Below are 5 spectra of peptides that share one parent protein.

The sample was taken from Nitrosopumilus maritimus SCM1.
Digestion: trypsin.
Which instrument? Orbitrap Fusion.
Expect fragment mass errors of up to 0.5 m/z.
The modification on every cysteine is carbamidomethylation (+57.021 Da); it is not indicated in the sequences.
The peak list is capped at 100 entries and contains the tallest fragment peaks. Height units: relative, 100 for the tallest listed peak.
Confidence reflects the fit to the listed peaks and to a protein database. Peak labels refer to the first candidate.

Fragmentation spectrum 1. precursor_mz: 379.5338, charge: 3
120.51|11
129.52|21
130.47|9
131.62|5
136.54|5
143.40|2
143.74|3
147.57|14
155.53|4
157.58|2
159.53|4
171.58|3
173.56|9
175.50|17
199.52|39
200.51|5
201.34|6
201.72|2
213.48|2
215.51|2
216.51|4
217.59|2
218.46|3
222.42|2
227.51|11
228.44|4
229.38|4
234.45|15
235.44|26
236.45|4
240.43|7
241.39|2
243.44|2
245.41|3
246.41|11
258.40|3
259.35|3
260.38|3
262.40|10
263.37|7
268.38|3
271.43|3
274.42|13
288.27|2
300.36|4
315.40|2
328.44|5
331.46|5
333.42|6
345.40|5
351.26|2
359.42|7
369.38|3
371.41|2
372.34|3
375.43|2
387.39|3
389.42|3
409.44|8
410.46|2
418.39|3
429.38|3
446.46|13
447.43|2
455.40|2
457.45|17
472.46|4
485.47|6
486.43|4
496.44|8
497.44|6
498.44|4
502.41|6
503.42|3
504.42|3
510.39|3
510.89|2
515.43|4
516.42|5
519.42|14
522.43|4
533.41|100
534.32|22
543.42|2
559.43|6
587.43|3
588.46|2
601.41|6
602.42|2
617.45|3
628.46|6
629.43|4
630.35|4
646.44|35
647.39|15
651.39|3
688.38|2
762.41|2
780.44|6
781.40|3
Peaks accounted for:
120.51 → imm. F
262.40 → y2
409.44 → y3
410.46 → y3 M+1
519.42 → y8++
522.43 → y4
What it could be:
1. VEKEELFDK (prob. 0.99)

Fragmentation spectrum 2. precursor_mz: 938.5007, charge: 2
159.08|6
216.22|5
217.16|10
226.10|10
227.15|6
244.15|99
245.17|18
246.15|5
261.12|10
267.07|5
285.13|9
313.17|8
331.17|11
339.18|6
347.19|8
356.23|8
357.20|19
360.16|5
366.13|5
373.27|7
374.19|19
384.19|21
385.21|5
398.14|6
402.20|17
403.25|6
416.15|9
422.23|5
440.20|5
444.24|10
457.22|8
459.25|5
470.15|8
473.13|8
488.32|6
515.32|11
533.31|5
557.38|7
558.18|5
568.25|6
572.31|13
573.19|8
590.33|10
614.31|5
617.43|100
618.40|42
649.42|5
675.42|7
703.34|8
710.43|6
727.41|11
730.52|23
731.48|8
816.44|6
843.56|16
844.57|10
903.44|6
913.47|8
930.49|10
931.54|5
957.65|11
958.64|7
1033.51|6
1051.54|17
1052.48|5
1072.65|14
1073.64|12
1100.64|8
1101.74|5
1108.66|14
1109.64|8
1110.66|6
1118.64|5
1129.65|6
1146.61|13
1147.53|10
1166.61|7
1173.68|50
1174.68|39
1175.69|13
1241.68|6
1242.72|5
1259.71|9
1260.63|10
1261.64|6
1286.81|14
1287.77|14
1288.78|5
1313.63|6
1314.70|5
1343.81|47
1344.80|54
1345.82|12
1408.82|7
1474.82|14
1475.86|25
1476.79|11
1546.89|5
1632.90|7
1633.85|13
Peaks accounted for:
216.22 → a3
226.10 → b3-H2O
244.15 → y2 or b3
313.17 → b4-H2O
331.17 → b4
339.18 → y3-H2O
357.20 → y3
374.19 → a5
384.19 → b5-H2O
402.20 → b5
403.25 → b5 M+1
515.32 → b6-H2O
533.31 → b6
572.31 → b7-H2O
590.33 → b7
617.43 → y5
618.40 → y5 M+1
675.42 → a8
703.34 → b8
730.52 → y6
731.48 → y6 M+1
843.56 → y7
844.57 → y7 M+1
957.65 → y8
958.64 → y8 M+1
1033.51 → b11
1072.65 → y9
1118.64 → a12
1129.65 → b12-NH3
1146.61 → b12
1147.53 → b12 M+1
1173.68 → y10
1174.68 → y10 M+1
1241.68 → b13-H2O
1259.71 → b13
1286.81 → y11
1287.77 → y11 M+1
1343.81 → y12
1474.82 → y13
What it could be:
1. SGVSAMGITDNILPYIPK (prob. 0.99)

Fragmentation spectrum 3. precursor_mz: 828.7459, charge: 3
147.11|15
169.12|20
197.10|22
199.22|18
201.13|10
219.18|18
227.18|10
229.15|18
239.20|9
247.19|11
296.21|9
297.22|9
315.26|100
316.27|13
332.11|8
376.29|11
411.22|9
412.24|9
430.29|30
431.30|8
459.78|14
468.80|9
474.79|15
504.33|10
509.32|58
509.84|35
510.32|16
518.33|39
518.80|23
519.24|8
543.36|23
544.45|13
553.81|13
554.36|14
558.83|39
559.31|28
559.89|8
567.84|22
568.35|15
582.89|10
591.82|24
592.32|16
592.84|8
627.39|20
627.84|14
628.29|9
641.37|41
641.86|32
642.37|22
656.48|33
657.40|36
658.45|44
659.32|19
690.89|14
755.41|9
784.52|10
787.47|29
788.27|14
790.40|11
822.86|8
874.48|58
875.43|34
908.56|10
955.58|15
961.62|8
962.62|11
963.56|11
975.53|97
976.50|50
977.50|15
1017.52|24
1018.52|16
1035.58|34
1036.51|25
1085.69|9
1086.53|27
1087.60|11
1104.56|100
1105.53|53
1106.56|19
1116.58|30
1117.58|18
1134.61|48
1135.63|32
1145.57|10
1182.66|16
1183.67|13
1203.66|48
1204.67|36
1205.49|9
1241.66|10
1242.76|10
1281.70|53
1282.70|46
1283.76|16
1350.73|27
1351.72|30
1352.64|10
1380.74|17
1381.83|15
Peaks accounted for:
147.11 → y1
169.12 → a2
197.10 → b2
296.21 → b3
315.26 → y3
412.24 → y4-H2O
430.29 → y4
431.30 → y4 M+1
474.79 → b9++
518.33 → b10++
543.36 → y5
558.83 → b11-H2O++
567.84 → b11++
641.37 → b12++
658.45 → y6
659.32 → y6 M+1
690.89 → b13++
755.41 → b14++
787.47 → y7
822.86 → precursor-H2O+++
874.48 → y8
875.43 → y8 M+1
962.62 → b18-H2O++
975.53 → y9
976.50 → y9 M+1
1017.52 → b10-H2O
1018.52 → b10-H2O M+1
1035.58 → b10
1036.51 → b10 M+1
1085.69 → b20++
1104.56 → y10
1105.53 → y10 M+1
1116.58 → b11-H2O
1117.58 → b11-H2O M+1
1134.61 → b11
1135.63 → b11 M+1
1203.66 → y11
1204.67 → y11 M+1
1281.70 → b12
1282.70 → b12 M+1
1350.73 → y12
1380.74 → b13
1381.83 → b13 M+1
What it could be:
1. VPVIDGHTESVFVETSEDIDPAK (prob. 0.99)

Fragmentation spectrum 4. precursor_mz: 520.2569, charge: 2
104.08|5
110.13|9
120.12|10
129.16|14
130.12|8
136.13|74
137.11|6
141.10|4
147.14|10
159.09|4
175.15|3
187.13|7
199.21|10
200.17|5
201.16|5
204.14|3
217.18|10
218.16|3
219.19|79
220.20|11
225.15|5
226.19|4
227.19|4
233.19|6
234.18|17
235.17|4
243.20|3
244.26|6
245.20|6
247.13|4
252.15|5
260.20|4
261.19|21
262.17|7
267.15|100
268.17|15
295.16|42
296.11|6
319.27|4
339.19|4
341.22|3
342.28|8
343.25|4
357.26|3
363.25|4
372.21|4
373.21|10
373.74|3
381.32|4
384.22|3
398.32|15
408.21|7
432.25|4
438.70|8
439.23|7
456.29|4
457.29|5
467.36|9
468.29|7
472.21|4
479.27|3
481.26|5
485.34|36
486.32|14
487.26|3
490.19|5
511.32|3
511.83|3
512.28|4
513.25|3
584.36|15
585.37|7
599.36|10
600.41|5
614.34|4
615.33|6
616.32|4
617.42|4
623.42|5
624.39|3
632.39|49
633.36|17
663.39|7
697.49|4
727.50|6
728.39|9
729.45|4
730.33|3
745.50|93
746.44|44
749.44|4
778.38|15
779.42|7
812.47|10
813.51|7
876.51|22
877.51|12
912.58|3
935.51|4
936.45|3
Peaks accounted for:
104.08 → imm. M
110.13 → imm. H
120.12 → imm. F
129.16 → y1-H2O
147.14 → y1
234.18 → y4-H2O++
261.19 → y2
267.15 → a2
295.16 → b2
373.21 → y6++
398.32 → y3
408.21 → b3
467.36 → y4-H2O
485.34 → y4
486.32 → y4 M+1
615.33 → y5-NH3
632.39 → y5
633.36 → y5 M+1
727.50 → y6-H2O
728.39 → y6-NH3
729.45 → y6-NH3 M+1
745.50 → y6
746.44 → y6 M+1
876.51 → y7
877.51 → y7 M+1
What it could be:
1. YMLFSHNK (prob. 0.99)

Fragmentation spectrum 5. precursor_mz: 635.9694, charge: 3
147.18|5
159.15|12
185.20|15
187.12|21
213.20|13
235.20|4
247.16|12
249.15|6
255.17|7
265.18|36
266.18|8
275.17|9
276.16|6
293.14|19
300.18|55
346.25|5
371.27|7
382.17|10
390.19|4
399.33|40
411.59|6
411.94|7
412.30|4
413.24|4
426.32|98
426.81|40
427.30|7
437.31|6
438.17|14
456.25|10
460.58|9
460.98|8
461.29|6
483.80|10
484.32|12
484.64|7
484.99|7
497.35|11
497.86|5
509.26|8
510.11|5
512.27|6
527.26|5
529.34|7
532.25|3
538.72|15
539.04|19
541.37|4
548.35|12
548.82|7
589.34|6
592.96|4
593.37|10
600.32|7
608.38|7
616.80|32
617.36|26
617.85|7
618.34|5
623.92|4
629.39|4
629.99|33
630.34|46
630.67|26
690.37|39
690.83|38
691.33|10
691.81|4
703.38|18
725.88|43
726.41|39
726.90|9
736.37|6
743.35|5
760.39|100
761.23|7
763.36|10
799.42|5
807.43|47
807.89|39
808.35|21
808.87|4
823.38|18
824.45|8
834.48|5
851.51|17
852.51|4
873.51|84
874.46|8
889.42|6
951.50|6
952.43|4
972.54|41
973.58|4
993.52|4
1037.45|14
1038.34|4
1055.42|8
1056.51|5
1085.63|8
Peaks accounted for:
265.18 → a2
275.17 → b2-H2O
293.14 → b2
382.17 → y3-H2O
426.32 → y7++
438.17 → b3-H2O
456.25 → b3
460.58 → y11+++
483.80 → y8++
497.35 → y4
509.26 → b4-H2O
527.26 → b4
538.72 → y13+++
548.35 → y9++
616.80 → y10++
630.34 → precursor-H2O+++
690.37 → y11++
725.88 → y12++
807.43 → y13++
851.51 → y7
852.51 → y7 M+1
1037.45 → b8-H2O
1038.34 → b8-H2O M+1
1055.42 → b8
1056.51 → b8 M+1
What it could be:
1. EYYAFHEDPTRPQPR (prob. 0.99)

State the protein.
aspartate-semialdehyde dehydrogenase (Nmar_1586, A9A604).

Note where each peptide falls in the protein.
SGVSAMGITDNILPYIPK (191-208), VPVIDGHTESVFVETSEDIDPAK (243-265), EYYAFHEDPTRPQPR (288-302), VEKEELFDK (318-326), YMLFSHNK (330-337).

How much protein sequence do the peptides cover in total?
73 of 358 residues covered (20%).